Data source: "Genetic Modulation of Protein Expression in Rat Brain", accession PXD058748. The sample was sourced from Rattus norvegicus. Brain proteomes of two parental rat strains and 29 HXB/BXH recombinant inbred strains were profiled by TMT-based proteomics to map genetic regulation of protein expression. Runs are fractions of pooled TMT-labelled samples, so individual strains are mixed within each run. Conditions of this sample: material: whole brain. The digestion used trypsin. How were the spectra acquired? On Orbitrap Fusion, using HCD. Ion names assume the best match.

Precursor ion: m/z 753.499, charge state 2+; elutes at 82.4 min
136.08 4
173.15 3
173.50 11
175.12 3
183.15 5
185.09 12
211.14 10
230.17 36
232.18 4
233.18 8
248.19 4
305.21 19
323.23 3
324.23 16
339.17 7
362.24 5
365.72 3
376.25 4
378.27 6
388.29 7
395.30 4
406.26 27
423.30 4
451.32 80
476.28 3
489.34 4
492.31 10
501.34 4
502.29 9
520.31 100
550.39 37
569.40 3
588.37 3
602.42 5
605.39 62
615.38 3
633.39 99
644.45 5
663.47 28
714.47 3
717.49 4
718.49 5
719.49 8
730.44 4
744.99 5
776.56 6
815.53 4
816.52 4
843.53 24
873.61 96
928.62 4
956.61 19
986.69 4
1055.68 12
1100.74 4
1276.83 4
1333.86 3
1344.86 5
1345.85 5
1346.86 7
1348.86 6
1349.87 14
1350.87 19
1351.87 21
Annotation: y1 +K(tmtpro) at 451.32 | y3 +VL at 663.47 | y4 +L at 776.56 | y5 +P at 873.61 | y6 +L at 986.69 | b1 +(tmtpro)-G at 362.24 | b3 +SA at 520.31 | b4 +L at 633.39 | b5 +P at 730.44 | b6 +L at 843.53 | b8 +VL at 1055.68 | b3-H2O at 502.29 | b4-H2O at 615.38 | a3 at 492.31 | a4 at 605.39 | a6 at 815.53 | parent-NH3(2+) at 744.99 | int. LP-CO at 183.15 | int. LP at 211.14 | int. LPL at 324.23 | int. LPLV at 423.30 | intact tag at 305.21
Rank 1: (tmtpro)-GSALPLVLK(tmtpro) (low); (tmtpro)-GSLAPLLVK(tmtpro) (very low)